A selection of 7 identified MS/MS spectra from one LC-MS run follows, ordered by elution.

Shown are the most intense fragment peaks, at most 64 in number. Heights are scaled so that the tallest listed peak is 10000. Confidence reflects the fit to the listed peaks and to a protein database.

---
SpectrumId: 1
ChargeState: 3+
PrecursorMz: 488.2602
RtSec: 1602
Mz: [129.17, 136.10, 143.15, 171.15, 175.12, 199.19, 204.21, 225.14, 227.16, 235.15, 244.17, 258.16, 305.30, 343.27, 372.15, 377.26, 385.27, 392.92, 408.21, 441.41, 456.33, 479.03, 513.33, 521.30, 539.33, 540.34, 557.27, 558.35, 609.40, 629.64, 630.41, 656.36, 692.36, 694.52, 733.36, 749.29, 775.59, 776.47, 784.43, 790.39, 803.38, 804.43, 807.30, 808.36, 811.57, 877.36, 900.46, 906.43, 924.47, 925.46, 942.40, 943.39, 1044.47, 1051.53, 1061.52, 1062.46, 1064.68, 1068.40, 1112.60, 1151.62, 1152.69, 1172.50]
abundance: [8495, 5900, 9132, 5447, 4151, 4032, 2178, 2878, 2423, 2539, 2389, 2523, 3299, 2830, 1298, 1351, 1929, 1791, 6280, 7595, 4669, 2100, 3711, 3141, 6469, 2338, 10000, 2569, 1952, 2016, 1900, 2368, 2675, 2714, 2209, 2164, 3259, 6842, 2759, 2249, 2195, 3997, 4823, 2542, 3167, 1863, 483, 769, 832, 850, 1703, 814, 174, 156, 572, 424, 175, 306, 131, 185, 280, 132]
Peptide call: SRVITVDGNICTGK - 90%
Annotation:
y1-18	129.17
y2	204.21
b2-17	227.16
b2	244.17
y3	305.30
b3	343.27
b7-18^2+	377.26
y4	408.21
b4	456.33
y5	521.30
b5-18	539.33
b5	557.27
b5 isotope	558.35
b6	656.36
y7	692.36
y8-17	790.39
y8	807.30
y8 isotope	808.36
y9	906.43
b9-18	924.47
b9-17	925.46
b9	942.40
b9 isotope	943.39

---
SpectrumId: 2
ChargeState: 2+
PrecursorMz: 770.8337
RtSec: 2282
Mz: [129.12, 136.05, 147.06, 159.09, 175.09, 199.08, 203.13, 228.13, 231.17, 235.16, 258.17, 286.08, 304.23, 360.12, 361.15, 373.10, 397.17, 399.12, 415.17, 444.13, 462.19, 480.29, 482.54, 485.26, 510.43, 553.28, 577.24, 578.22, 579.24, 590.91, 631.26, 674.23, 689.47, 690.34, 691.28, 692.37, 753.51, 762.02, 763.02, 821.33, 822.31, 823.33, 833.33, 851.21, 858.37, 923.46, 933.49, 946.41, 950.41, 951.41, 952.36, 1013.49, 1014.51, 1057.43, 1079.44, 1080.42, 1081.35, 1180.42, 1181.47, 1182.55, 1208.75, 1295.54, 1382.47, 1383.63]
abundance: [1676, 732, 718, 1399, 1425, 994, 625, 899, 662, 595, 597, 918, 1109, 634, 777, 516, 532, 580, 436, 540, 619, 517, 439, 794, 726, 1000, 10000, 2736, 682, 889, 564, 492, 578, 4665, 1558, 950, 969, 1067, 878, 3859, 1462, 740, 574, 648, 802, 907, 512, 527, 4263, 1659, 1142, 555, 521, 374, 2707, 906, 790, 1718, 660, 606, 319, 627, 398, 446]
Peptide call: ASSDTEEMLPCTTR - 90%
Annotation:
b2	159.09
y1	175.09
b3-18	228.13
y2-18	258.17
y3-17	360.12
b4	361.15
b5-18	444.13
y4	480.29
y5	577.24
y5 isotope	578.22
y10^2+	590.91
y6	690.34
y6 isotope	691.28
parent-18^2+	762.02
y7	821.33
y7 isotope	822.31
b8-18	833.33
b8	851.21
b9-18	946.41
y8	950.41
y8 isotope	951.41
y9	1079.44
y9 isotope	1080.42
y10	1180.42
y10 isotope	1181.47
y11	1295.54
y12	1382.47

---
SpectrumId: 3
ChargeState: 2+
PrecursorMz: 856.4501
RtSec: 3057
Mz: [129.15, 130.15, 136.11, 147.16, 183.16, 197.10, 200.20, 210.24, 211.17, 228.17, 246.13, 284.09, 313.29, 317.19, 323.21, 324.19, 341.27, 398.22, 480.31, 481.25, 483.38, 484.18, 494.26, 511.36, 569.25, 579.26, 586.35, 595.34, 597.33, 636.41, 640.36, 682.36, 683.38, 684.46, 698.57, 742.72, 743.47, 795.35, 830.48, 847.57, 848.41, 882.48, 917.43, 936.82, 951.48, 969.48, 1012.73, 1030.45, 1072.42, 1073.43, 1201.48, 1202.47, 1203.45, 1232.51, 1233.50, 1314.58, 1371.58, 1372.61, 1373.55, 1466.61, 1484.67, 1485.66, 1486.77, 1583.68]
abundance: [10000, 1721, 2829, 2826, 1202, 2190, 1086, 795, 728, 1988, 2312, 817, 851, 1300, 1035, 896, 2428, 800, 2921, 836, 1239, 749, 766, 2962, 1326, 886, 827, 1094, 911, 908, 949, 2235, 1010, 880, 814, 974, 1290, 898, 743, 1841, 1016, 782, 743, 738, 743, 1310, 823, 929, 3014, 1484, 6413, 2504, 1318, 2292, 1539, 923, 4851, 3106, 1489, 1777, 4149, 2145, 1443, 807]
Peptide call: KVIGIECSSISDYAVK - 90%
Annotation:
y1-18	129.15
immonium Y	136.11
y1	147.16
a2	200.20
b2-18	210.24
b2	228.17
y2	246.13
a3	313.29
y3	317.19
b3-18	323.21
b3	341.27
b4	398.22
y4	480.31
y4 isotope	481.25
a5	483.38
b5-17	494.26
b5	511.36
y5	595.34
b6	640.36
y6	682.36
y6 isotope	683.38
b7	743.47
y7	795.35
b8	830.48
parent-18^2+	847.57
y8	882.48
b9	917.43
y9-18	951.48
y9	969.48
b10	1030.45
y10	1072.42
y10 isotope	1073.43
y11	1201.48
y11 isotope	1202.47
b12	1232.51
b12 isotope	1233.50
y12	1314.58
y13	1371.58
y13 isotope	1372.61
b14	1466.61
y14	1484.67
y14 isotope	1485.66
y15	1583.68

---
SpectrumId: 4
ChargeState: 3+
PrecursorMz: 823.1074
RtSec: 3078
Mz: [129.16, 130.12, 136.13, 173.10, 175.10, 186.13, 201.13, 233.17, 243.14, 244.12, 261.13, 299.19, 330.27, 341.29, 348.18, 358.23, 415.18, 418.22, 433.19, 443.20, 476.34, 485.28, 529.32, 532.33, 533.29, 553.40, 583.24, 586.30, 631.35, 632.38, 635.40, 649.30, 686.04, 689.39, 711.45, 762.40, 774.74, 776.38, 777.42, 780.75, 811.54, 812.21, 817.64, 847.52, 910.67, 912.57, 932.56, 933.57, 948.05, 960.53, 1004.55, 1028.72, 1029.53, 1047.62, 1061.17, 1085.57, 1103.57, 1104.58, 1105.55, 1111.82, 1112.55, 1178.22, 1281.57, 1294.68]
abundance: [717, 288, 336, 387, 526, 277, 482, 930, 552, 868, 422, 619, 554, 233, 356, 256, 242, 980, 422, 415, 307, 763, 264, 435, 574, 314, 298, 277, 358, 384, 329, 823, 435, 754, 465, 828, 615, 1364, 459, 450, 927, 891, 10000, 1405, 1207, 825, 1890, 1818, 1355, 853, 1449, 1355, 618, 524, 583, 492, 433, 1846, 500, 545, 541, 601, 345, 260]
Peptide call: QGLLHVGDIIKEVNGHEVGNNPK - 99%
Chemical formula: C107H175N33O34
Monoisotopic mass: 2466.2979 Da
Precursor mass error: +1.0 ppm
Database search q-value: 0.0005
Residues whose order the peaks leave open: Q1-G2, H5-V6, G7-I10, K11-V13, G15-V18, G19-N20, P22-K23
Annotation:
y1-18	129.16
b2	186.13
y2	244.12
b3	299.19
y3-17	341.29
y3	358.23
y9^2+	476.34
y5	529.32
b5-17	532.33
y10^2+	533.29
b6-17	631.35
y13^2+	711.45
y17^2+	910.67
y19^2+	1028.72
b21^2+	1112.55

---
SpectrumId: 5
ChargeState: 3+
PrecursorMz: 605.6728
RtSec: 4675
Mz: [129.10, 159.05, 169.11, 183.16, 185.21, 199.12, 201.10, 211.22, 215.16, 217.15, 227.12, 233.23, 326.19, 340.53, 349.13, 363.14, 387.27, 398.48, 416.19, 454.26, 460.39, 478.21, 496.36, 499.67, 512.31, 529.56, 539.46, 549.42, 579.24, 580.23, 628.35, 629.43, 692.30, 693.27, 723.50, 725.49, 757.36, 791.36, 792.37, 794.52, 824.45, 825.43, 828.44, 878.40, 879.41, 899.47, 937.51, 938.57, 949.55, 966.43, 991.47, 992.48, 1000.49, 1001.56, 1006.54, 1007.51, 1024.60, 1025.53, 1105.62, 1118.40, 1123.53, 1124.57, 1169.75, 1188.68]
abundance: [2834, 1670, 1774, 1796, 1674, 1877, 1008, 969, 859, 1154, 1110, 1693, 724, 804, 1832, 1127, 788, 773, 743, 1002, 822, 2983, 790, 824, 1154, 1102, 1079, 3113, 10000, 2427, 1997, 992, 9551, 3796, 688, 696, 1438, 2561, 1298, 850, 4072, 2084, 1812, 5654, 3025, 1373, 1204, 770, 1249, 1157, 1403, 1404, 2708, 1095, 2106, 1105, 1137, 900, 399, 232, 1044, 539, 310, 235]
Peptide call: LKESVAPVLSVLTECAR - 90%
Annotation:
y3	349.13
b7^2+	363.14
b9-18^2+	460.39
y4	478.21
y9^2+	496.36
y5	579.24
y5 isotope	580.23
b6	628.35
b6 isotope	629.43
y6	692.30
y6 isotope	693.27
y7	791.36
y7 isotope	792.37
b8	824.45
b8 isotope	825.43
y8	878.40
y8 isotope	879.41
b9	937.51
b9 isotope	938.57
y9	991.47
b10-18	1006.54
b10-18 isotope	1007.51
b10	1024.60
b10 isotope	1025.53
b11-18	1105.62
b11	1123.53
b11 isotope	1124.57
y11-18	1169.75

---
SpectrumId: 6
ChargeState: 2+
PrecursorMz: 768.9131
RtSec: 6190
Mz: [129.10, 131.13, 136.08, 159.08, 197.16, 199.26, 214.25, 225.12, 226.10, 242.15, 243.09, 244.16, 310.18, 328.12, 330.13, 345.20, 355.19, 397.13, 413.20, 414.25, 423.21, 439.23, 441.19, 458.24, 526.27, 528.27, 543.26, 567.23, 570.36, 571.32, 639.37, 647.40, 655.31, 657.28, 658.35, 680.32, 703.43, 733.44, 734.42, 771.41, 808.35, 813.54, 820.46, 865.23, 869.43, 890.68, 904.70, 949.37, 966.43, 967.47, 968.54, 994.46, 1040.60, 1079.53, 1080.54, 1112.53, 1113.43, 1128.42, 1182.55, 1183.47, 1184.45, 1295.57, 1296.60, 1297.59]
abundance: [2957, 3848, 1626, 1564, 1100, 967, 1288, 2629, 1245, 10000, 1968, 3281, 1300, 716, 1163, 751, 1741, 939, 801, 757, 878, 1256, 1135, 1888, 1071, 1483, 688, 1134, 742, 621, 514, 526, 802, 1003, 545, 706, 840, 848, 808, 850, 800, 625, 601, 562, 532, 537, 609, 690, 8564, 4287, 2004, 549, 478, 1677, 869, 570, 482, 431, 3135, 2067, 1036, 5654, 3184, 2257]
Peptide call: LQLCLPVLEMYSK - 90%
Annotation:
y1-18	129.10
immonium Y	136.08
a2	214.25
b2-17	225.12
b2	242.15
b3	355.19
y3	397.13
b4-17	441.19
b4	458.24
y4	528.27
a5	543.26
b5	571.32
y5	657.28
y5 isotope	658.35
y12-18^2+	703.43
y7	869.43
y8-17	949.37
y8	966.43
y8 isotope	967.47
y9	1079.53
y9 isotope	1080.54
a10	1112.53
y10	1182.55
y10 isotope	1183.47
y11	1295.57
y11 isotope	1296.60

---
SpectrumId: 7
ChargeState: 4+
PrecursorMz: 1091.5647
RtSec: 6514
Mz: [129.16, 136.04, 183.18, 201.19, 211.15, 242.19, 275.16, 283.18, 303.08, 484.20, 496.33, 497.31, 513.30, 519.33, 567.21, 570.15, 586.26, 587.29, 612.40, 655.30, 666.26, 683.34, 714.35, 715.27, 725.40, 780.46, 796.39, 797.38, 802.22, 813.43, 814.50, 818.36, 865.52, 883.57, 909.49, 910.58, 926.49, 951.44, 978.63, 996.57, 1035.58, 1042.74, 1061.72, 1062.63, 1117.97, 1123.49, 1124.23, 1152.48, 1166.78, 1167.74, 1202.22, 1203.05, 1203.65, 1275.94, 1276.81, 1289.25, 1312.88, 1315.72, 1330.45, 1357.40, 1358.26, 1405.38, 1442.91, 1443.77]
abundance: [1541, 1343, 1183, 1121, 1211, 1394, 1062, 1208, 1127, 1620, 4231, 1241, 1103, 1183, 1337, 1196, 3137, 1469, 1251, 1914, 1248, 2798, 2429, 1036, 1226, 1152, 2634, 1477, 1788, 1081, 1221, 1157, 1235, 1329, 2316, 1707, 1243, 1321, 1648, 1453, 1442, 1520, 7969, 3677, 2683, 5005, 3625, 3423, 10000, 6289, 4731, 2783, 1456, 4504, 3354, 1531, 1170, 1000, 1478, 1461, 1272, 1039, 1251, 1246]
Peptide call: LAGLEQAILSPGQNSGNYFAPIPLEDHAENKVDILEMLQK - 90%
Chemical formula: C194H308N50O62S
Monoisotopic mass: 4362.2206 Da
Precursor mass error: +2.1 ppm
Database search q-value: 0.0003
Residues whose order the peaks leave open: L1-G3, L4-E5, P11-S15, G16-N17, P21-I22, P23-E29, N30-E36, M37-L38, Q39-K40
Annotation:
immonium Y	136.04
b3	242.19
y2	275.16
b5	484.20
y4	519.33
b6	612.40
a7	655.30
b7-17 or y11^2+	666.26
b7	683.34
b8	796.39
b8 isotope	797.38
b9	909.49
b9 isotope	910.58
b10	996.57
y18^2+	1061.72
y30^3+	1123.49
y31^3+	1152.48
y20^2+	1166.78
y21^2+	1202.22
y22^2+	1275.94
y11	1330.45
y23^2+	1357.40
y24-18^2+	1405.38
y25^2+	1442.91

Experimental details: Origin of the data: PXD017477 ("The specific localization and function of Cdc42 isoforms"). The sample was taken from Homo sapiens. The sample: strain: HEK; material: cell lysate; extract: GFP-Trap immunoprecipitation, on-bead trypsin/LysC digest; time: 2 days after transfection. The proteins were cleaved with trypsin. Fragment spectra were generated by HCD and measured on Orbitrap Fusion. Fragment tolerance: 0.5 m/z.